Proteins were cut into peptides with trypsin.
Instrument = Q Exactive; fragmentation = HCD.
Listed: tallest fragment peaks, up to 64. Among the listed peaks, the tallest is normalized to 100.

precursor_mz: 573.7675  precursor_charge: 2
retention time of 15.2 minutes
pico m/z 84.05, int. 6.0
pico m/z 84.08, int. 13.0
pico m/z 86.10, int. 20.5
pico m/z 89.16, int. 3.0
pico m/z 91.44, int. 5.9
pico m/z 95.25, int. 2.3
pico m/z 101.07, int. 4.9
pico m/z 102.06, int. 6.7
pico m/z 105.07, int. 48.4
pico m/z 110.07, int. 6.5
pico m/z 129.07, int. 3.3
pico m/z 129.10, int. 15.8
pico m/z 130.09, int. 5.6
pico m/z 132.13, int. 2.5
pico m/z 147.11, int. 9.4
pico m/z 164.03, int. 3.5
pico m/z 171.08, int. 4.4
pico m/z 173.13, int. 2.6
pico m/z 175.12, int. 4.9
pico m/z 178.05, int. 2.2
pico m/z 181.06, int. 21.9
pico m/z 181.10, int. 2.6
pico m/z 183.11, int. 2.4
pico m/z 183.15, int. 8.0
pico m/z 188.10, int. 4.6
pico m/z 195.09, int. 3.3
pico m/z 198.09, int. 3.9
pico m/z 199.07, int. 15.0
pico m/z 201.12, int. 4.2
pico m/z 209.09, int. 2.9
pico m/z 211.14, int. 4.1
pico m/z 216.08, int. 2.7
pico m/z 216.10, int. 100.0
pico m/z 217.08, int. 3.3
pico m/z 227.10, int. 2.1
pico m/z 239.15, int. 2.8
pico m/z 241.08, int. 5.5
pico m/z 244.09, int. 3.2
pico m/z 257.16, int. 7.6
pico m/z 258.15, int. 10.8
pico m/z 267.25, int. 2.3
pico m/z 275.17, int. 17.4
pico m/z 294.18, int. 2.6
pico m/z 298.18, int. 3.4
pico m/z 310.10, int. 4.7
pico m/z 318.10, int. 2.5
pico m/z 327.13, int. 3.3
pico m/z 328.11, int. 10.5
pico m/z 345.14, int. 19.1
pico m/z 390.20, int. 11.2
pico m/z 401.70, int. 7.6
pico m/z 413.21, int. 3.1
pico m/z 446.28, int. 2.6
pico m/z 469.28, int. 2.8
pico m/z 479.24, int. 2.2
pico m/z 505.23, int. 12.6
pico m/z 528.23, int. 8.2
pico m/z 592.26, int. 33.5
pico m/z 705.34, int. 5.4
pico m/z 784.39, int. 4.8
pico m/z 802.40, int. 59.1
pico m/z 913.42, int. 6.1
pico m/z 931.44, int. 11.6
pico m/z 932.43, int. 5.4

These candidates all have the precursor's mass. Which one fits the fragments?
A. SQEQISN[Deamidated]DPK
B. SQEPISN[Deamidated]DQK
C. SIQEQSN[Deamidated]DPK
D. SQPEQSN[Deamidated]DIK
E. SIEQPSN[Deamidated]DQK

Option B. The b and y ions that match come to 6 for A, 11 for B, 2 for C, 4 for D and 6 for E.

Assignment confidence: firm
Interpreted peaks: imm E-H2O at 84.05 | imm K-NH3 at 84.08 | imm L/I at 86.10 | imm Q at 101.07 | imm E at 102.06 | y1-H2O at 129.10 | y1-NH3 at 130.09 | y1 at 147.11 | internal-IS-CO at 173.13 | internal-IS-H2O at 183.11 | internal-PI-CO at 183.15 | a2 at 188.10 | b2-H2O at 198.09 | b2-NH3 at 199.07 | internal-IS at 201.12 | internal-EP-H2O at 209.09 | internal-PI at 211.14 | b2 at 216.10 | internal-EP at 227.10 | internal-DQ at 244.09 | y2-H2O at 257.16 | y2-NH3 at 258.15 | y2 at 275.17 | internal-PIS at 298.18 | internal-SN[Deamidated]D at 318.10 | b3-H2O at 327.13 | b3-NH3 at 328.11 | b3 at 345.14 | y3 at 390.20 | y7++ at 401.70 | internal-PISN[Deamidated] at 413.21 | y4 at 505.23 | internal-PISN[Deamidated]D at 528.23 | y5 at 592.26 | y6 at 705.34 | y7-H2O at 784.39 | y7 at 802.40 | y8-H2O at 913.42 | y8 at 931.44